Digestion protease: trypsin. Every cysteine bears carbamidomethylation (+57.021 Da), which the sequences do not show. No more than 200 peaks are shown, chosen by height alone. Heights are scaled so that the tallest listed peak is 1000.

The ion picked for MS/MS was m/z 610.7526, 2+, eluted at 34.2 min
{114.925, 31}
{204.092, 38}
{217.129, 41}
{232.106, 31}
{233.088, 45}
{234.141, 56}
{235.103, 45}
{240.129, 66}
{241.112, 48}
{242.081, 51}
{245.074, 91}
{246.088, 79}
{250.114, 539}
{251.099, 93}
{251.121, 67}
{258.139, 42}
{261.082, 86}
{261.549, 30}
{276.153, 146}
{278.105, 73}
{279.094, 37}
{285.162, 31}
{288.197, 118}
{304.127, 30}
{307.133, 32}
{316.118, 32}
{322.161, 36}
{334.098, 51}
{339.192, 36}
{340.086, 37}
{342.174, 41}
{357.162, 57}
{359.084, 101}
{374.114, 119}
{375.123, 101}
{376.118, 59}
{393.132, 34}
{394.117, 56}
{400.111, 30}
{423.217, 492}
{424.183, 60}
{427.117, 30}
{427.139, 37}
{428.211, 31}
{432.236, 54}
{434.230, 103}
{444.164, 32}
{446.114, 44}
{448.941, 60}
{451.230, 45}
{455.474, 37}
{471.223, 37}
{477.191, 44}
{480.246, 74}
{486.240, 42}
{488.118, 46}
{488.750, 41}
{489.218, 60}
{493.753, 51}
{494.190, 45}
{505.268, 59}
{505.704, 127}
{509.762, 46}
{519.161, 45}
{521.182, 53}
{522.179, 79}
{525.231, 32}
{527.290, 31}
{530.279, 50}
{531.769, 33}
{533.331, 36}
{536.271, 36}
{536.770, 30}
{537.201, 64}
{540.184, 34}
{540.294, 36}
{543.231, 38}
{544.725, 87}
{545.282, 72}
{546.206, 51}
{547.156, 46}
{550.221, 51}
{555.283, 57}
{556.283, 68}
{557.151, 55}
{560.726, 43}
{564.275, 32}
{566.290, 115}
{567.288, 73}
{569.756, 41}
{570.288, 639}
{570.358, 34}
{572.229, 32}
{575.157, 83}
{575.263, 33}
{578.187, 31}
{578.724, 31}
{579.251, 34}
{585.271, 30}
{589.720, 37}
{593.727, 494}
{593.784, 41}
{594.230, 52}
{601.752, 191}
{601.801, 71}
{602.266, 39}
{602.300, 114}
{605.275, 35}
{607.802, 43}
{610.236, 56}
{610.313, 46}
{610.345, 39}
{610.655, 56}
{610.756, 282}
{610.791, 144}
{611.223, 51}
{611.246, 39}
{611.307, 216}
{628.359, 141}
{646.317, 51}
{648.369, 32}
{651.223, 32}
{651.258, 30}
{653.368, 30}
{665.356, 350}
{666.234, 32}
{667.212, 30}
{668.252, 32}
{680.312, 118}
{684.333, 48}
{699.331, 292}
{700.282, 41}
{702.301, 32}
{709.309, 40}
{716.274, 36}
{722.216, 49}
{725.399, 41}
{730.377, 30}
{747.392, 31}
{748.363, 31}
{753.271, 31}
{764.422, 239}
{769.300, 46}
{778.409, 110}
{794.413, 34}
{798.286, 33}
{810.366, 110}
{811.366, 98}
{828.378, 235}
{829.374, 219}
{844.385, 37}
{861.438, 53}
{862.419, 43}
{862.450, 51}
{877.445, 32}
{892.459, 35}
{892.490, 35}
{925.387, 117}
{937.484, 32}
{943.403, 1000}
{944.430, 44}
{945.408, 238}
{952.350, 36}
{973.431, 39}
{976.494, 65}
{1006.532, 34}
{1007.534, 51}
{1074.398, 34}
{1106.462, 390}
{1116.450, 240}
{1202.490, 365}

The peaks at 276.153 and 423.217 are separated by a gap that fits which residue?
Peak-to-peak difference 147.064; matches phenylalanine (F), residue mass 147.068.

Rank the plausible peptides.
1. NYDEEFFEK (high, 99%)

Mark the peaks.
  245.074 DE internal
  250.114 a2
  251.099 YD-CO internal
  261.082 b2-NH3
  276.153 y2
  279.094 YD internal
  375.123 b3-H2O
  423.217 y3
  424.183 EFF internal
  521.182 DEEF internal
  522.179 b4
  544.725 y8-H2O++
  570.288 y4
  601.752 prec-H2O++
  610.756 prec++
  651.223 b5
  699.331 y5
  798.286 b6
  810.366 y6-H2O
  811.366 y6-H2O isotope
  828.378 y6
  829.374 y6 isotope
  925.387 y7-H2O
  943.403 y7
  1074.398 b8
  1106.462 y8

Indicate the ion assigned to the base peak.
What appears at m/z 943.403 is y7, namely the last 7 residues (DEEFFEK), charge 1+.

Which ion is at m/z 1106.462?
Ion: y8. m/z: 1106.462. Corresponds to the last 8 residues (YDEEFFEK), charge 1+.